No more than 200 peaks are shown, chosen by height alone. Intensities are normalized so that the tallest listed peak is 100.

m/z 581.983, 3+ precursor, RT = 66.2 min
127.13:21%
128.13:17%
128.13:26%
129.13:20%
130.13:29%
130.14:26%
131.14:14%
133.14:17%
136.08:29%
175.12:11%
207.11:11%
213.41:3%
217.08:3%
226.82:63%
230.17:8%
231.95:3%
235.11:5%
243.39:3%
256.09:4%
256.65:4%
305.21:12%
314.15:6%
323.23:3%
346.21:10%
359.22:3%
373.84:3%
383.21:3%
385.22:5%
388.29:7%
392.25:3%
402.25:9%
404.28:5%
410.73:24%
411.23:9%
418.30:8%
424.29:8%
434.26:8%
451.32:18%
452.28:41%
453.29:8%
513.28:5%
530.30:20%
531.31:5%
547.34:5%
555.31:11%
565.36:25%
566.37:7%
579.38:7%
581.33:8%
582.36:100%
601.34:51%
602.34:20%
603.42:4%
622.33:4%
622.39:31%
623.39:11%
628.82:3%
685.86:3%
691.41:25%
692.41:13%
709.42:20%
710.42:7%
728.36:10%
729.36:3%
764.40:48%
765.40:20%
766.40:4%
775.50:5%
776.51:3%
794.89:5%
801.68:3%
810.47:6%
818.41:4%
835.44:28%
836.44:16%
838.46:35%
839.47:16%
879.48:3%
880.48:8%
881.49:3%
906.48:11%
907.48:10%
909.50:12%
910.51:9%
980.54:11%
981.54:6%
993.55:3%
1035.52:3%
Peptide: [TMTpro]-FIGSEAAYAQNIR (0.99)
Molecular formula: C72[13C]7H123N19[15N]2O23 | Theoretical neutral mass: 1742.9276 Da | Cleavages seen: 11 of 12 | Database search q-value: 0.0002 | From protein: Serine protease, subtilase family (Bd1444, Q6MN19) | Position in protein: 169-181 | Stretches of unproven order: N11-I12
Interpreted peaks: 175.12 (y1), 402.25 (y3), 530.30 (y4), 601.34 (y5), 764.40 (y6), 835.44 (y7), 906.48 (y8), 1035.52 (y9), 452.28 (b1), 565.36 (b2), 622.39 (b3), 709.42 (b4), 838.46 (b5), 909.50 (b6), 980.54 (b7), 385.22 (y3-17), 513.28 (y4-17), 818.41 (y7-17), 691.41 (b4-18), 424.29 (a1), 810.47 (a5), 207.11 (internal-AY-28), 217.08 (internal-SE), 235.11 (internal-AY), 314.15 (internal-AQN), 136.08 (immonium Y), 305.21 (whole tag), 127.13 (tag reporter), 128.13 (tag reporter), 128.13 (tag reporter), 129.13 (tag reporter), 130.13 (tag reporter), 130.14 (tag reporter), 131.14 (tag reporter), 133.14 (tag reporter), 453.29 (b1 iso1), 531.31 (y4 iso1), 566.37 (b2 iso1), 602.34 (y5 iso1), 623.39 (b3 iso1), 692.41 (b4-18 iso1), 710.42 (b4 iso1), 765.40 (y6 iso1), 766.40 (y6 iso2), 836.44 (y7 iso1), 839.47 (b5 iso1), 907.48 (y8 iso1), 910.51 (b6 iso1), 981.54 (b7 iso1)

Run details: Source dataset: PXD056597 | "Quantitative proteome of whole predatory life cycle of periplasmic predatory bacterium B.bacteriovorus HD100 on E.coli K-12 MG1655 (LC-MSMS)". Sample source (organism): Bdellovibrio bacteriovorus HD100. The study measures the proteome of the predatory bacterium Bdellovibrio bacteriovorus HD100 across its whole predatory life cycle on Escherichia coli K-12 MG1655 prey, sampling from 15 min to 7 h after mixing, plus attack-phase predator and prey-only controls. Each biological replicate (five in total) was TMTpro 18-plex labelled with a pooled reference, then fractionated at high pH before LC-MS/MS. Recorded for this sample: strain: HD100 and K-12 MG1655; material: cell pellet; genotype: wild type; medium: Ca/HEPES buffer. Proteolytic enzyme: trypsin. Analysis was carried out on Orbitrap Fusion Lumos.